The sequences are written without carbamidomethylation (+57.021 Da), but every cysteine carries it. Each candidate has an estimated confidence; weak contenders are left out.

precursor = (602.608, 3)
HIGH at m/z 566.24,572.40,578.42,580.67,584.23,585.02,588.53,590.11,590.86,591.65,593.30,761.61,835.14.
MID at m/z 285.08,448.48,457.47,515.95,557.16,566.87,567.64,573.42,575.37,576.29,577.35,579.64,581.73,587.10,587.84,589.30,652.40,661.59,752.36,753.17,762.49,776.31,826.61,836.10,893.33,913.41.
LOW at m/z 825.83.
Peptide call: HFAEEHAAHTENAWR, probable
Chemical formula: C79H108N26O24
Calculated mass: 1804.8030 Da
Matched intensity: 29%
Neutral mass: 1804.802 Da
Order not shown by the fragments: A3-E4, E5-A8, E11-R15
Assignments: b2+ at 285.08, y7++ at 457.47, b9++ at 515.95, y14+++ or b10-H2O++ at 557.16, b10++ at 566.24, y11-H2O++ at 652.40, y11++ at 661.59, y13++ at 761.61, y6+ at 776.31, y14++ at 835.14, b8+ at 893.33, y7+ at 913.41

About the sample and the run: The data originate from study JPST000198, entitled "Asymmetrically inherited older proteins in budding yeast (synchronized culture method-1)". Organism of origin: Saccharomyces cerevisiae. Experimental condition: material: daughter cells; treatment: alpha-factor synchronization; time: one cell cycle after G1 release; fraction: fraction 10. Protein cleavage by trypsin. Mass spectrometer used: LTQ Orbitrap. The fragment scans are low resolution (about ±0.5 m/z).